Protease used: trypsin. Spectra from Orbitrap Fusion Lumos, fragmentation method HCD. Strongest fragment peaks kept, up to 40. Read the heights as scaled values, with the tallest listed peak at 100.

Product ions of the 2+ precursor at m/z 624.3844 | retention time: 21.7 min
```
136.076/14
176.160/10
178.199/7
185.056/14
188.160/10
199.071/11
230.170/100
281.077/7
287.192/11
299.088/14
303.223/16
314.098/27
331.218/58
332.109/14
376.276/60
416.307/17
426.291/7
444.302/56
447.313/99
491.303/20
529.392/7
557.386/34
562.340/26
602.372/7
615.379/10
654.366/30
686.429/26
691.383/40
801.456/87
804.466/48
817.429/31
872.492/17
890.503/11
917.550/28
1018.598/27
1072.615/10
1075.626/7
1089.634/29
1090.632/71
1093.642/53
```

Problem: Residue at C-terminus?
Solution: That is lysine (K).

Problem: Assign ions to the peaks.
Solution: 376.276 is y1; 447.313 is y2; 562.340 is y3; 691.383 is y4; 804.466 is y5; 917.550 is y6; 331.218 is b1; 444.302 is b2; 557.386 is b3; 686.429 is b4; 801.456 is b5; 872.492 is b6; 426.291 is b2-H2O; 303.223 is a1; 416.307 is a2; 529.392 is a3; 615.379 is precursor-H2O^2; 230.170 is intact tag

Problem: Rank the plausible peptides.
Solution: {"[TMT6plex]-TIIEDAK[TMT6plex]": 0.99}

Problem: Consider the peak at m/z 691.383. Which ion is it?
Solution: The ion observed at m/z 691.383 is y4. It represents the last 4 residues (EDAK), charge 1+.

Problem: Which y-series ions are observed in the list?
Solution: y1, y2, y3, y4, y5 and y6.